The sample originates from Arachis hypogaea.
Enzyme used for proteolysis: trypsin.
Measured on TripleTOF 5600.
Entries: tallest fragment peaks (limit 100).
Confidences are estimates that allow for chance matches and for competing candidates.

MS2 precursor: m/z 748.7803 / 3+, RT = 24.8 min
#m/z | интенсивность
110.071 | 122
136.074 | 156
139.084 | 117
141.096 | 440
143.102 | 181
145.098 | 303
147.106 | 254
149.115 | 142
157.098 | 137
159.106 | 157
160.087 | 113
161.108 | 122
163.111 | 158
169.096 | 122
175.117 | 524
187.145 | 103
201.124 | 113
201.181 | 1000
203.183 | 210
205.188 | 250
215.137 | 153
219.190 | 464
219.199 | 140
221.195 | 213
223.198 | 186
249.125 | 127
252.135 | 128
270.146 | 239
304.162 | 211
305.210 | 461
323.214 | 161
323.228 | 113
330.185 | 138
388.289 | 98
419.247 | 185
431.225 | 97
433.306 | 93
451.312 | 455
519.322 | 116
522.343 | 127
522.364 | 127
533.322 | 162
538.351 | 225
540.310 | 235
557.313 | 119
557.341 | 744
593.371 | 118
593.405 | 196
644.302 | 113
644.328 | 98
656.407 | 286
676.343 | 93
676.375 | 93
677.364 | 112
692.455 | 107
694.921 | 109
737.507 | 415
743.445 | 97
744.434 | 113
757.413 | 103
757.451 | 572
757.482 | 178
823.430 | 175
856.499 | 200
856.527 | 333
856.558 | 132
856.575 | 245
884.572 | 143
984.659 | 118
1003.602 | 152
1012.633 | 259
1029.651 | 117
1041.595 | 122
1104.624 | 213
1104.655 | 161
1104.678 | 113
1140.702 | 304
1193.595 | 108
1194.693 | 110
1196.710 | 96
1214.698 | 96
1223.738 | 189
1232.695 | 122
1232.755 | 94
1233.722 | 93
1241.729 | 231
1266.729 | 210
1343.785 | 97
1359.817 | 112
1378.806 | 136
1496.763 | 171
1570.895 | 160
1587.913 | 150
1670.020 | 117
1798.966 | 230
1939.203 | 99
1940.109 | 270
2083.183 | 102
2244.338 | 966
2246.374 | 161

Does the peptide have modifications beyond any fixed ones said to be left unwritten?
Yes, namely an iTRAQ 8-plex tag on the N-terminus and an iTRAQ 8-plex tag on K1.

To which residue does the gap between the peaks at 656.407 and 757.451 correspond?
A gap of 101.044 fits threonine (T), residue mass 101.048.

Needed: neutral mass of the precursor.
It comes to 2243.319 Da, via (m/z − 1.00728) × 3.

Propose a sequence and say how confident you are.
[iTRAQ8plex]-K[iTRAQ8plex]FQQTFVTVPATLR
Confidence in the match: 99%
Competing matches: n/a

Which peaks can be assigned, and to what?
- 175.117: y1
- 557.341: y5
- 656.407: y6
- 757.451: y7
- 856.527: y8
- 1003.602: y9
- 1104.655: y10
- 1232.695: y11
- 737.507: b1
- 884.572: b2
- 1012.633: b3
- 1140.702: b4
- 1241.729: b5
- 694.921: b6++
- 744.434: b7++
- 540.310: y5-NH3
- 1214.698: y11-H2O
- 1223.738: b5-H2O
- 1570.895: b8-H2O
- 1670.020: b9-H2O
- 1940.109: b12-NH3
- 856.575: a2
- 984.659: a3
- 2244.338: parent
- 252.135: internal PAT-H2O
- 270.146: internal PAT
- 305.210: intact tag